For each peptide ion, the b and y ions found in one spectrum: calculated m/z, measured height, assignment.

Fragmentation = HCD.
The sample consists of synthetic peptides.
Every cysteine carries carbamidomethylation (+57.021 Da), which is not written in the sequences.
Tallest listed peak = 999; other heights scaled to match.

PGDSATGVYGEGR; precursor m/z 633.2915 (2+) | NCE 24
155.081; 284 "b(2)"
175.119; 168 "y(1)"
232.140; 379 "y(2)"
270.108; 628 "b(3)"
357.140; 305 "b(4)"
418.204; 360 "y(4)"
428.178; 536 "b(5)"
529.225; 319 "b(6)"
581.268; 915 "y(5)"
586.247; 124 "b(7)"
680.336; 215 "y(6)"
685.315; 402 "b(8)"
737.358; 887 "y(7)"
838.405; 999 "y(8)"
848.378; 217 "b(9)"
909.442; 311 "y(9)"
996.474; 277 "y(10)"
1034.443; 153 "b(11)"
1111.501; 208 "y(11)"
1168.523; 259 "y(12)"

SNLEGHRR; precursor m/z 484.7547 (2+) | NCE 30
175.119; 978 "y(1)"
202.082; 999 "b(2)"
263.154; 823 "y(4)(2+)"
315.166; 277 "b(3)"
327.675; 134 "y(5)(2+)"
331.220; 40 "y(2)"
384.217; 284 "y(6)(2+)"
441.239; 111 "y(7)(2+)"
444.209; 54 "b(4)"
525.300; 250 "y(4)"
654.343; 161 "y(5)"
767.427; 43 "y(6)"
794.390; 506 "b(7)"

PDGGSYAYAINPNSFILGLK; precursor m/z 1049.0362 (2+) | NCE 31
147.113; 89 "y(1)"
213.087; 107 "b(2)"
260.197; 43 "y(2)"
270.108; 115 "b(3)"
317.218; 261 "y(3)"
327.130; 236 "b(4)"
414.162; 188 "b(5)"
430.302; 317 "y(4)"
543.386; 147 "y(5)"
577.225; 181 "b(6)"
648.262; 363 "b(7)"
690.455; 71 "y(6)"
777.487; 77 "y(7)"
811.326; 251 "b(8)"
842.459; 148 "y(15)(2+)"
882.363; 330 "b(9)"
891.530; 61 "y(8)"
988.583; 999 "y(9)"
995.447; 249 "b(10)"
1102.625; 797 "y(10)"
1109.490; 151 "b(11)"
1215.710; 427 "y(11)"
1286.747; 591 "y(12)"
1449.810; 450 "y(13)"
1520.847; 263 "y(14)"
1554.686; 18 "b(15)"
1683.911; 90 "y(15)"
1770.943; 23 "y(16)"

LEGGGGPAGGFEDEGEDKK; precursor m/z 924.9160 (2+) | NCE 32
147.113; 134 "y(1)"
243.134; 254 "b(2)"
275.208; 496 "y(2)"
300.155; 59 "b(3)"
357.177; 47 "b(4)"
390.235; 207 "y(3)"
414.198; 28 "b(5)"
471.220; 76 "b(6)"
519.277; 48 "y(4)"
568.273; 19 "b(7)"
576.299; 388 "y(5)"
605.765; 99 "y(11)(2+)"
639.310; 116 "b(8)"
641.283; 45 "y(12)(2+)"
689.810; 539 "y(13)(2+)"
696.331; 59 "b(9)"
705.341; 472 "y(6)"
718.320; 298 "y(14)(2+)"
746.831; 192 "y(15)(2+)"
753.353; 47 "b(10)"
775.342; 228 "y(16)(2+)"
803.853; 952 "y(17)(2+)"
820.368; 303 "y(7)"
868.374; 219 "y(18)(2+)"
900.421; 17 "b(11)"
949.411; 258 "y(8)"
1029.464; 43 "b(12)"
1096.479; 223 "y(9)"
1144.491; 71 "b(13)"
1153.501; 447 "y(10)"
1210.522; 999 "y(11)"
1273.533; 26 "b(14)"
1281.559; 231 "y(12)"
1378.612; 558 "y(13)"
1435.634; 194 "y(14)"
1492.655; 91 "y(15)"
1549.677; 39 "y(16)"
1574.624; 37 "b(17)"
1606.698; 220 "y(17)"

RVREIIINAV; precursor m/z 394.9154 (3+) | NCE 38
118.086; 670 "y(1)"
271.164; 999 "b(4)(2+)"
327.706; 562 "b(5)(2+)"
384.248; 900 "b(6)(2+)"
440.790; 305 "b(7)(2+)"
497.811; 456 "b(8)(2+)"
654.405; 143 "b(5)"
767.489; 147 "b(6)"

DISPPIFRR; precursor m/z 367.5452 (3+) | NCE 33
175.119; 732 "y(1)"
229.118; 150 "b(2)"
296.190; 45 "y(4)(2+)"
331.220; 20 "y(2)"
344.716; 611 "y(5)(2+)"
393.243; 620 "y(6)(2+)"
436.759; 999 "y(7)(2+)"
478.288; 77 "y(3)"
591.373; 65 "y(4)"
688.425; 583 "y(5)"

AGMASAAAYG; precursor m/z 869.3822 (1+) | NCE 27
239.103; 60 "y(2)"
418.175; 454 "b(5)"
489.213; 716 "b(6)"
560.250; 963 "b(7)"
631.287; 999 "b(8)"
794.350; 465 "b(9)"

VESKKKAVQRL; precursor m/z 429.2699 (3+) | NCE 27
229.118; 239 "b(2)"
421.782; 104 "y(7)(2+)"
485.830; 74 "y(8)(2+)"
515.330; 86 "y(4)"
529.346; 999 "y(9)(2+)"
586.367; 217 "y(5)"
593.867; 956 "y(10)(2+)"
714.462; 70 "y(6)"
842.557; 90 "y(7)"

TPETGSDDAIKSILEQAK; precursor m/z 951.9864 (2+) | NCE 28
147.113; 149 "y(1)"
199.108; 333 "b(2)"
218.150; 294 "y(2)"
328.150; 403 "b(3)"
346.208; 295 "y(3)"
429.198; 254 "b(4)"
475.251; 316 "y(4)"
486.219; 122 "b(5)"
588.335; 332 "y(5)"
688.278; 221 "b(7)"
701.419; 85 "y(6)"
709.380; 67 "y(13)(2+)"
737.891; 213 "y(14)(2+)"
803.305; 305 "b(8)"
843.415; 158 "b(16)(2+)"
852.936; 692 "y(16)(2+)"
874.342; 148 "b(9)"
878.934; 160 "b(17)(2+)"
901.463; 999 "y(17)(2+)"
916.546; 652 "y(8)"
987.427; 383 "b(10)"
1029.630; 249 "y(9)"
1100.667; 311 "y(10)"
1115.521; 60 "b(11)"
1202.554; 103 "b(12)"
1215.694; 358 "y(11)"
1315.638; 135 "b(13)"
1330.721; 197 "y(12)"
1417.753; 176 "y(13)"
1428.722; 106 "b(14)"
1474.775; 410 "y(14)"
1557.764; 171 "b(15)"
1575.822; 282 "y(15)"
1685.823; 94 "b(16)"
1704.865; 190 "y(16)"